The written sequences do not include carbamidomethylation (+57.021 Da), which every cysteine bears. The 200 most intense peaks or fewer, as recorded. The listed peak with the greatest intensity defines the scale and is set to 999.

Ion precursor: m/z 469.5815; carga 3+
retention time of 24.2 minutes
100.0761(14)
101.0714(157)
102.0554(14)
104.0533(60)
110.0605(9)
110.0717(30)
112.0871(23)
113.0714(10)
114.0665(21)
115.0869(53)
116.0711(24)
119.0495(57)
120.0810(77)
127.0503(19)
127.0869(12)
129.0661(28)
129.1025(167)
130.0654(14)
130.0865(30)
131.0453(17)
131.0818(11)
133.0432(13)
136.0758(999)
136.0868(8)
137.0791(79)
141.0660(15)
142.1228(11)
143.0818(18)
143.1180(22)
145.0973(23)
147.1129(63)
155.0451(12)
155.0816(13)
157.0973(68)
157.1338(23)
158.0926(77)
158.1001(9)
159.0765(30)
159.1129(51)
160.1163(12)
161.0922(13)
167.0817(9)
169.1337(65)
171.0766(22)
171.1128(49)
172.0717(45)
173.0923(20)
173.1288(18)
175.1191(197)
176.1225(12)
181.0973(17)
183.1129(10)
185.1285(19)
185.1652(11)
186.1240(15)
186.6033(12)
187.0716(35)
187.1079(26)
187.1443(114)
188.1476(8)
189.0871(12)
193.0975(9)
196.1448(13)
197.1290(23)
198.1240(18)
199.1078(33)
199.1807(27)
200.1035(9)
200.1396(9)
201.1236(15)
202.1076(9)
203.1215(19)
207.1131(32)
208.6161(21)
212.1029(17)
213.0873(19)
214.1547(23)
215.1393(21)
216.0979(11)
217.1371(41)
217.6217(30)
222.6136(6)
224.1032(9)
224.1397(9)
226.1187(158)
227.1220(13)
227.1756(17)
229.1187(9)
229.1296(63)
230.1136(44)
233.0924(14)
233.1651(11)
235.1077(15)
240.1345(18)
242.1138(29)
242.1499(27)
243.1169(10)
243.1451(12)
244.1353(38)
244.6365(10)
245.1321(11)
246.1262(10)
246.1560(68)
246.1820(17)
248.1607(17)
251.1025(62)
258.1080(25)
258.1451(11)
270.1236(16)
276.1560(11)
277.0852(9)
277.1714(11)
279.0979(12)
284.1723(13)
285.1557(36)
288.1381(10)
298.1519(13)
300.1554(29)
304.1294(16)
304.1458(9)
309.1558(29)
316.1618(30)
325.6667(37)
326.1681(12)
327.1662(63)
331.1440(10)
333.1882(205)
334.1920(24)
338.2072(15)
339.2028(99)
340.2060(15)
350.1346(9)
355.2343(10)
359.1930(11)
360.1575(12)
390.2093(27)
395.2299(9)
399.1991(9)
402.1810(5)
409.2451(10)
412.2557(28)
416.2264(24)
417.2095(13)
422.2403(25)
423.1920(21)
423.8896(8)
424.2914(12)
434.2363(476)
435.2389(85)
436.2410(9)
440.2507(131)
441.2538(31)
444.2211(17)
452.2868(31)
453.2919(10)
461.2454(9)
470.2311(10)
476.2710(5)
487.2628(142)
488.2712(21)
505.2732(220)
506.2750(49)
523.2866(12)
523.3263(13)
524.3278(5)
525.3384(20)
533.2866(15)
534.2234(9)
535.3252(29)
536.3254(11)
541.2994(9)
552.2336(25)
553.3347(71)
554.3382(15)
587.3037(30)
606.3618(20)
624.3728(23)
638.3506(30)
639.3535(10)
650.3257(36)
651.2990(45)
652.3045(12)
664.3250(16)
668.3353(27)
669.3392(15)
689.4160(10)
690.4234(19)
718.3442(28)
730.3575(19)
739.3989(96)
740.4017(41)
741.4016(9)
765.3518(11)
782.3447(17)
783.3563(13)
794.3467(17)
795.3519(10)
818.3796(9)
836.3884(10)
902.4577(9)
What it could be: {"TPQLLADYATSAR": 0.99}
Modified residues: none
Elemental formula: C61H99N17O21
Theoretical neutral mass: 1405.7201 Da
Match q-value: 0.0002
Residues the ladder does not order: T1-P2
Peak annotations:
101.07: immonium Q
112.09: immonium R-NH3
131.08: internal-SA-CO
136.08: immonium Y
137.08: immonium Y+i
141.07: internal-SA-H2O
145.10: internal-AT-CO
155.08: internal-AT-H2O
157.13: internal-LA-CO
158.09: y1-NH3
159.08: internal-SA
161.09: internal-TS-CO
171.08: internal-TS-H2O
171.11: a2
173.09: internal-AT
175.12: y1
176.12: y1+i
181.10: b2-H2O
185.13: internal-LA
187.07: internal-AD
189.09: internal-TS
198.12: internal-PQ-CO
199.11: b2
199.18: internal-LL-CO
207.11: internal-YA-CO
208.62: y4-H2O^2
214.15: internal-QL-CO
217.62: y4^2
226.12: internal-PQ
227.12: internal-PQ+i
227.18: internal-LL
229.13: y2-NH3
235.11: internal-YA
242.15: internal-QL
244.14: y5-H2O^2
244.64: y5-H2O^2+i
246.16: y2
251.10: internal-DY-CO
279.10: internal-DY
300.16: internal-LAD
309.16: b3-H2O
316.16: y3-NH3
325.67: y6-H2O^2
326.17: y6-H2O^2+i
327.17: b3
333.19: y3
334.19: y3+i
339.20: internal-PQL
340.21: internal-PQL+i
350.13: internal-ADY
355.23: internal-QLL
412.26: a4
416.23: y4-H2O
417.21: y4-NH3
422.24: b4-H2O
434.24: y4
435.24: y4+i
436.24: y4+2i
440.25: b4
441.25: b4+i
452.29: internal-PQLL
453.29: internal-PQLL+i
487.26: y5-H2O
505.27: y5
506.28: y5+i
523.33: internal-PQLLA
524.33: internal-PQLLA+i
525.34: a5
535.33: b5-H2O
536.33: b5-H2O+i
553.33: b5
554.34: b5+i
606.36: b6-H2O
624.37: b6
638.35: internal-PQLLAD
639.35: internal-PQLLAD+i
650.33: y6-H2O
668.34: y6
669.34: y6+i
739.40: b7
740.40: b7+i
741.40: b7+2i
765.35: y7-H2O
836.39: y8-H2O
902.46: b8

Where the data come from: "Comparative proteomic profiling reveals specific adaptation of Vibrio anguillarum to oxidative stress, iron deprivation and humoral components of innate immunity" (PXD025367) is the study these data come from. The sample analysed here came from Vibrio anguillarum. The digesting enzyme was trypsin. For these measurements the instrument was Q Exactive and fragmentation was done by HCD.